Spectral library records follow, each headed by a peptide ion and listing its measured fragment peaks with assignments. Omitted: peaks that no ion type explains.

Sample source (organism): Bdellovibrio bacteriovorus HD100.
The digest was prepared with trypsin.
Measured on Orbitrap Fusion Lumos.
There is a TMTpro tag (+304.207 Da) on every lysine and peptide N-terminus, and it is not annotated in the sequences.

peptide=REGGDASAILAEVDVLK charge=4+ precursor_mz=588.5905
<peaks>
#1 1161.625|142 b9
#2 1048.532|153 b8
#3 844.937|191 b14++
#4 737.895|727 b12++
#5 673.375|653 b11++
#6 663.472|124 y3
#7 637.852|681 b10++
#8 581.311|995 b9++
#9 564.403|562 y2
#10 524.769|649 b8++
#11 451.318|999 y1
</peaks>
How sure: high

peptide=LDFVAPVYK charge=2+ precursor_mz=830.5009
<peaks>
#1 1242.704|78 y8
#2 1209.692|30 b8
#3 1127.676|99 y7
#4 1046.624|108 b7
#5 980.606|67 y6
#6 881.540|417 y5
#7 850.499|650 b5
#8 810.503|999 y4
#9 792.495|39 y4-H2O
#10 779.461|545 b4
#11 751.466|109 a4
#12 713.453|43 y3
#13 680.393|448 b3
#14 652.399|110 a3
#15 614.382|428 y2
#16 533.325|587 b2
#17 451.320|406 y1
#18 418.298|374 b1
#19 390.303|133 a1
#20 305.214|218 cleaved tag
</peaks>
How sure: high

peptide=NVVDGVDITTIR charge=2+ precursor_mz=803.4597
<peaks>
#1 1318.722|40 b10
#2 1301.700|69 b10-NH3
#3 1217.665|46 b9
#4 1187.655|83 y11
#5 1088.579|109 y10
#6 1003.538|305 b7
#7 989.518|101 y9
#8 888.508|53 b6
#9 874.498|999 y8
#10 794.944|124 p-NH3++
#11 794.450|70 p-H2O++
#12 789.440|70 b5
#13 732.420|251 b4
#14 718.407|42 y6
#15 617.392|120 b3
#16 603.381|772 y5
#17 518.326|181 b2
#18 490.329|82 a2
#19 419.258|245 b1
#20 387.150|42 internal-DGVD
#21 305.213|83 cleaved tag
#22 288.203|64 y2
#23 271.175|41 y2-NH3
</peaks>
How sure: high

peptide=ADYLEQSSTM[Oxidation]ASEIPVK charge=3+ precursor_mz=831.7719
<peaks>
#1 1281.625|59 b9-H2O
#2 1198.588|46 b8
#3 1180.570|50 b8-H2O
#4 1111.561|88 b7
#5 1024.523|151 b6
#6 976.599|37 y6
#7 896.466|271 b5
#8 767.424|279 b4
#9 760.523|82 y4
#10 654.338|132 b3
#11 647.439|999 y3
#12 550.388|49 y2
#13 491.278|80 b2
#14 451.319|328 y1
#15 324.223|103 y3++
#16 258.108|35 internal-EQ
#17 219.079|24 internal-M[Oxidation]A
</peaks>
How sure: high

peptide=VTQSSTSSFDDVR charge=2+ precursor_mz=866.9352
<peaks>
#1 1459.686|233 b11
#2 1344.659|64 b10
#3 1329.586|245 y12
#4 1312.569|31 y12-NH3
#5 1311.581|29 y12-H2O
#6 1228.542|53 y11
#7 1100.485|66 y10
#8 1082.564|24 b8
#9 1064.547|41 b8-H2O
#10 1013.453|38 y9
#11 926.418|31 y8
#12 908.500|37 b6
#13 890.491|41 b6-H2O
#14 857.928|119 p-H2O++
#15 825.367|29 y7
#16 807.451|26 b5
#17 720.418|68 b4
#18 651.311|24 y5
#19 633.386|78 b3
#20 615.373|21 b3-H2O
#21 505.330|61 b2
#22 404.282|257 b1
#23 389.213|194 y3
#24 376.287|119 a1
#25 305.213|80 cleaved tag
#26 274.187|999 y2
#27 257.161|24 y2-NH3
</peaks>
How sure: high

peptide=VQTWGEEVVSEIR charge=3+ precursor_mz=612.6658
<peaks>
#1 1204.604|60 y10 isotope
#2 1203.599|55 y10
#3 1134.570|134 b7
#4 1017.519|746 y9
#5 1005.531|128 b6
#6 1000.512|64 y9-H2O isotope
#7 999.511|62 y9-H2O
#8 977.534|39 a6
#9 960.500|157 y8
#10 876.490|187 b5
#11 831.456|344 y7
#12 819.464|126 b4
#13 801.452|140 b4-H2O
#14 702.413|542 y6
#15 633.389|999 b3
#16 615.379|390 b3-H2O
#17 603.345|871 y5
#18 532.341|855 b2
#19 504.277|607 y4
#20 417.244|99 y3
#21 404.283|718 b1
#22 376.286|164 a1
#23 316.113|145 internal-GEE
#24 305.214|372 cleaved tag
#25 288.203|436 y2
#26 271.176|167 y2-NH3
#27 159.091|793 immonium W
</peaks>
How sure: high